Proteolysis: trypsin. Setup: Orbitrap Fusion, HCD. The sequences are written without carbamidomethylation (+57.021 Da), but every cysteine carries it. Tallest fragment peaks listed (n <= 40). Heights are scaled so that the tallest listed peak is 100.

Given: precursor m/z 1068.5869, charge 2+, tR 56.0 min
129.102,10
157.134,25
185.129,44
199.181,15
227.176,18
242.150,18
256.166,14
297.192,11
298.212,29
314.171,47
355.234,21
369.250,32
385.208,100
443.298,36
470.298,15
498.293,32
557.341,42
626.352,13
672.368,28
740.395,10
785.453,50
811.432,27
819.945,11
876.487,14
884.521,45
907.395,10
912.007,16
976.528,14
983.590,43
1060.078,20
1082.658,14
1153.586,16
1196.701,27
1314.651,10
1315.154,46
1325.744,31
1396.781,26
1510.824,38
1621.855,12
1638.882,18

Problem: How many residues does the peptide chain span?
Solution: Residue count: 20.

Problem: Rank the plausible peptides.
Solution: AIEALQNAENVVVLDNPAKK
Est. probability: 99%

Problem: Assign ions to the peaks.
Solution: 443.298 (y4); 557.341 (y5); 672.368 (y6); 785.453 (y7); 884.521 (y8); 983.590 (y9); 1082.658 (y10); 1196.701 (y11); 1325.744 (y12); 1396.781 (y13); 1510.824 (y14); 1638.882 (y15); 819.945 (y15^2); 876.487 (y16^2); 912.007 (y17^2); 976.528 (y18^2); 185.129 (b2); 314.171 (b3); 385.208 (b4); 498.293 (b5); 626.352 (b6); 740.395 (b7); 811.432 (b8); 1153.586 (b11); 129.102 (y1-H2O); 1621.855 (y15-NH3); 157.134 (a2); 470.298 (a5); 1060.078 (precursor-NH3^2); 242.150 (LQ internal); 297.192 (PAK internal); 298.212 (VVV internal)

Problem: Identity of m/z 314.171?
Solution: m/z 314.171 is labelled b3, which refers to the first 3 residues (AIE), charge 1+.